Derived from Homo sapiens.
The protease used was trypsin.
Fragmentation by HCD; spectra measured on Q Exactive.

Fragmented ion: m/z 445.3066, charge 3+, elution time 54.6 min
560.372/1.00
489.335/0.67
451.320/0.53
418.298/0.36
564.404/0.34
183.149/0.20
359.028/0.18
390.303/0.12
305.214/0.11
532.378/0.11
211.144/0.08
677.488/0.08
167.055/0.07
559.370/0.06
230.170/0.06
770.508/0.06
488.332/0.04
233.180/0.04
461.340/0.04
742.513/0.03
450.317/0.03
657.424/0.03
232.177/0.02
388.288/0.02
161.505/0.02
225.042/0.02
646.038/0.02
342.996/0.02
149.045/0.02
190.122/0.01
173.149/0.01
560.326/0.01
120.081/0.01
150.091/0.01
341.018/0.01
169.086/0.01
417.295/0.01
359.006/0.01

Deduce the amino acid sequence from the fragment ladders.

The neutral mass calculated from the precursor m/z 445.3066 and charge 3+ is 1332.898 Da.

y ions read from the C-terminal end; the starting point is water plus a proton (19.018):
y1 451.320: +432.302 = K(+304.21)
y2 564.404: +113.084 = L/I
y3 677.488: +113.084 = L/I
End of the y ladder to MH+: 656.42 = a stretch that the mass alone does not identify

b series, N-terminal end first, starting from the mass of a proton (1.007):
b1 418.298: +417.291 = L/I with the terminal +304.21
b2 489.335: +71.037 = A
b3 560.372: +71.037 = A
b4 657.424: +97.052 = P
b5 770.508: +113.084 = L/I
The gap from the last b ion to the whole peptide (MH+, less water) is 545.39, which corresponds to a gap that could be K(+304.21) + L/I

Peptide: [TMTpro]-LAAPLLK[TMTpro] | calculated mass: 1332.899 Da. Telling L from I takes more than these masses.

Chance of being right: 98%
Peak assignments:
451.320,y1 +K[TMTpro]
564.404,y2 +L
677.488,y3 +L
418.298,b1 +[TMTpro]-L
489.335,b2 +A
560.372,b3 +A
657.424,b4 +P
770.508,b5 +L
390.303,a1
461.340,a2
532.378,a3
742.513,a5
183.149,internal PL-CO
211.144,internal PL
305.214,whole tag